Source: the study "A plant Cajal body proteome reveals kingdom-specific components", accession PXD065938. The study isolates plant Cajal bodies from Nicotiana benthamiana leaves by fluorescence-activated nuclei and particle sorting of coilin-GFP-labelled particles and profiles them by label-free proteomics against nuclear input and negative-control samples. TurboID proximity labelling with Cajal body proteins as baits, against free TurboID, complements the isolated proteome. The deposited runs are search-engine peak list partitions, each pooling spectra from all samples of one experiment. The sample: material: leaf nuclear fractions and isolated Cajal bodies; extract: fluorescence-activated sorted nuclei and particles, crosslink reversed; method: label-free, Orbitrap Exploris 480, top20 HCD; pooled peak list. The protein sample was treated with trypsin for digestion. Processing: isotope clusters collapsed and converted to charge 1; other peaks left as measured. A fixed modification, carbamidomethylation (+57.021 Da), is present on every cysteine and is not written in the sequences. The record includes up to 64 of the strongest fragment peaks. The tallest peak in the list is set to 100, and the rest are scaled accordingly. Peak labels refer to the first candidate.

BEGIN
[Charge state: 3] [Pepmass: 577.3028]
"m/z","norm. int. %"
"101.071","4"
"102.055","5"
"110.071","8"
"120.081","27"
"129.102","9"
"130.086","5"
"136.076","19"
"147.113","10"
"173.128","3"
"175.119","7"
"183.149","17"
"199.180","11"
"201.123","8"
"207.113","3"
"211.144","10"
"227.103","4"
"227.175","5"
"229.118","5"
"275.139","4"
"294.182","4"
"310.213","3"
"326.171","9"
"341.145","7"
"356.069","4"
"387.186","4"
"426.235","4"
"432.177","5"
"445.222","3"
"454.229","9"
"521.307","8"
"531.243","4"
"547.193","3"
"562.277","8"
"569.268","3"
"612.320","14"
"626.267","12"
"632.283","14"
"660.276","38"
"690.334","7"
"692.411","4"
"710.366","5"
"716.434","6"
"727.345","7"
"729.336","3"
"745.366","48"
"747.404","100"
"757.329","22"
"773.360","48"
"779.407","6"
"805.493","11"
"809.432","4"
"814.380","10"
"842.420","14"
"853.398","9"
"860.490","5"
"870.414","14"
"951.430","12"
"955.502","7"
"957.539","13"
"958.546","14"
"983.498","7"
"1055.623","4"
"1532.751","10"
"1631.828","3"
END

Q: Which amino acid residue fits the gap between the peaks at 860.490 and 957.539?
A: Observed difference: 97.049. Matching residue: proline (P). Residue mass: 97.053.

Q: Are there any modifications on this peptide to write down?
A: Nope.

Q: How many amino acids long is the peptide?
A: Residues: 14.

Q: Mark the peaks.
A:
147.113: y1 +K
294.182: y2 +F
521.307: y4 +NL
747.404: y6 +PE
860.490: y7 +L
957.539: y8 +P
229.118: b2 +ID
660.276: b5 +RDC
773.360: b6 +L
387.186: b6^2+
870.414: b7 +P
983.498: b8 +L
129.102: y1-H2O
130.086: y1-NH3
201.123: a2
632.283: a5
745.366: a6
842.420: a7
955.502: a8
183.149: internal LP-CO
211.144: internal LP
227.103: internal PE
341.145: internal PEN
454.229: internal LPEN
547.193: internal DRDC
102.055: E immonium
120.081: F immonium
958.546: y8 M+1

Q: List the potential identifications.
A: {"IDRDCLPLPENLFK": "near certain, 99%"}